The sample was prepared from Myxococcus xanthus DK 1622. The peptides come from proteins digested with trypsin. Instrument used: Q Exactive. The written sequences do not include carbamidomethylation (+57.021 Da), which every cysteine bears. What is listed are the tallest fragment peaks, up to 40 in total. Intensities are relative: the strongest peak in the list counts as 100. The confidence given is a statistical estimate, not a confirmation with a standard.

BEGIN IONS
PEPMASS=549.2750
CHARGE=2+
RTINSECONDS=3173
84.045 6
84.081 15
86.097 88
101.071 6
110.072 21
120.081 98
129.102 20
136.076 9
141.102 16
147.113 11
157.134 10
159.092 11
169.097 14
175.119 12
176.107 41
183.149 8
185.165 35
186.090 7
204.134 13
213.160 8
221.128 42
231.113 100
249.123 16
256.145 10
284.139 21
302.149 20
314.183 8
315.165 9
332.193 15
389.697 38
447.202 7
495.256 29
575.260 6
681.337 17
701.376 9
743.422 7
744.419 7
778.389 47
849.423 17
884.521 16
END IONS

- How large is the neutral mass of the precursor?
  Taking the proton mass 1.00728 off the m/z and then multiplying by 2 gives 1096.535 Da.

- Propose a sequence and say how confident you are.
  FTAPWYQGK
ID confidence: 0.99

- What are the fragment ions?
  231.11 = b2-H2O, 120.08 = imm(F), 778.39 = y6, 221.13 = a2, 389.70 = y6++, 495.26 = y4, 284.14 = int. PW, 129.10 = y1-H2O, 302.15 = b3-H2O, 681.34 = y5, 849.42 = y7, 141.10 = int. AP-CO, 249.12 = b2, 84.08 = imm(K-NH3), 332.19 = y3, 169.10 = int. AP, 204.13 = y2, 159.09 = imm(W), 147.11 = y1, 256.15 = int. PW-CO, 136.08 = imm(Y), 315.17 = y3-NH3, 314.18 = y3-H2O, 447.20 = int. PWY, 575.26 = int. PWYQ, 101.07 = imm(Q), 84.05 = imm(Q-NH3)

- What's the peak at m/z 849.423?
  Assignment for m/z 849.423: y7, i.e. the last 7 residues (APWYQGK), charge 1+.